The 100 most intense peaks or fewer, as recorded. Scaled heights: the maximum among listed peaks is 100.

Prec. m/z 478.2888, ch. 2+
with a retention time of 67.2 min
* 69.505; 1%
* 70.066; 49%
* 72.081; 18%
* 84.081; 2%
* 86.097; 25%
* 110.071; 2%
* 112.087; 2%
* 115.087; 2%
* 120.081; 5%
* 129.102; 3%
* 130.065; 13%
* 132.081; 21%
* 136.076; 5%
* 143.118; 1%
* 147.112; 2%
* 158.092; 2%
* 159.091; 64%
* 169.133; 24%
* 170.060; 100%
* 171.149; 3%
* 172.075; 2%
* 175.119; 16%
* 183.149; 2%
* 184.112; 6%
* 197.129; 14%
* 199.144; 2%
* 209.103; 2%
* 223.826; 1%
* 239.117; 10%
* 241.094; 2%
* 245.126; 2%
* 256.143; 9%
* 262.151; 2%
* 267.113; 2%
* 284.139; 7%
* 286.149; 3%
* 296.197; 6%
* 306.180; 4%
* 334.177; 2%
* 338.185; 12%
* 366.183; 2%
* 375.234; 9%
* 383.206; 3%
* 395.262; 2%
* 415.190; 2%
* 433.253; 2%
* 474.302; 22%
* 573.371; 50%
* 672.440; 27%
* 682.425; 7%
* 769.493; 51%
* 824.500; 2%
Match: WPVVVLSR
Estimated confidence: 98%
Also possible: none
Monoisotopic mass: 954.5651 Da
Explained intensity: 65%
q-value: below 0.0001
Precursor neutral mass: 954.563 Da
Annotated peaks: 70.066 imm(P), 72.081 imm(V), 86.097 imm(L/I), 112.087 imm(R-17), 158.092 y1-17, 159.091 imm(W), 169.133 int(PV-28), 171.149 int(VV-28), 175.119 y1, 197.129 int(PV), 199.144 int(VV), 245.126 y2-17, 256.143 a2, 262.151 y2, 284.139 b2, 296.197 int(PVV), 375.234 y3, 383.206 b3, 395.262 int(PVVV), 474.302 y4, 573.371 y5, 672.440 y6, 769.493 y7

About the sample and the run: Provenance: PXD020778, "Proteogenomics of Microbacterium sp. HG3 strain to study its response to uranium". Taxonomy: Microbacterium sp. Conditions of this sample: strain: HG3. Peptides were produced with trypsin as the protease. Run on Q Exactive HF.